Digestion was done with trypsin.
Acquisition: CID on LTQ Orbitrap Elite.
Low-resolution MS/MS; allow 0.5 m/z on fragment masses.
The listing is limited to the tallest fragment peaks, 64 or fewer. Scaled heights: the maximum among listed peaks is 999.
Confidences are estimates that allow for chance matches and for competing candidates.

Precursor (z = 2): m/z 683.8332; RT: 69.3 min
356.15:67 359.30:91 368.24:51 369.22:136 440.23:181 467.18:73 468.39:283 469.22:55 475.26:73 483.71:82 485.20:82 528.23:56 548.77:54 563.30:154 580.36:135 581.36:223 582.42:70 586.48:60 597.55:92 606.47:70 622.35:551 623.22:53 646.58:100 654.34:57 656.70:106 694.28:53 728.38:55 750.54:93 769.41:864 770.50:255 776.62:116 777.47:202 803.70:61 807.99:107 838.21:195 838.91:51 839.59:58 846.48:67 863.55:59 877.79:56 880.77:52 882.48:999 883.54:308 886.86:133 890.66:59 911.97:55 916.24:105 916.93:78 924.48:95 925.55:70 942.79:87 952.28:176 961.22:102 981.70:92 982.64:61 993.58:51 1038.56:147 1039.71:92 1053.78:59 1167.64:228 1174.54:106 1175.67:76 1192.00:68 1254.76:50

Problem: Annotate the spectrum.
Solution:
m/z 475.26: y4
m/z 622.35: y5
m/z 769.41: y6
m/z 882.48: y7
m/z 1038.56: y9
m/z 1167.64: y10
m/z 485.20: b5
m/z 368.24: b4-H2O
m/z 369.22: b4-NH3
m/z 467.18: b5-H2O
m/z 468.39: b5-NH3
m/z 580.36: b6-H2O
m/z 581.36: b6-NH3
m/z 728.38: b7-NH3
m/z 1174.54: b11-H2O
m/z 469.22: b5-NH3 isotope
m/z 582.42: b6-NH3 isotope
m/z 623.22: y5 isotope
m/z 770.50: y6 isotope
m/z 883.54: y7 isotope
m/z 1039.71: y9 isotope

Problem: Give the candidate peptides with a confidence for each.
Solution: QAEGVLFFQGDR (very strong, 99%)

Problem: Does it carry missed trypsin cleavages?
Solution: No site was missed.

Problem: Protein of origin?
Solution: Hemopexin (HPX, P02790), residues 155 to 166.

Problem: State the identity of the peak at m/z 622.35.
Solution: The ion observed at m/z 622.35 is y5. It represents the last 5 residues (FQGDR), charge 1+.

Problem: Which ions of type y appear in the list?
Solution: y4, y5, y6, y7, y9 and y10.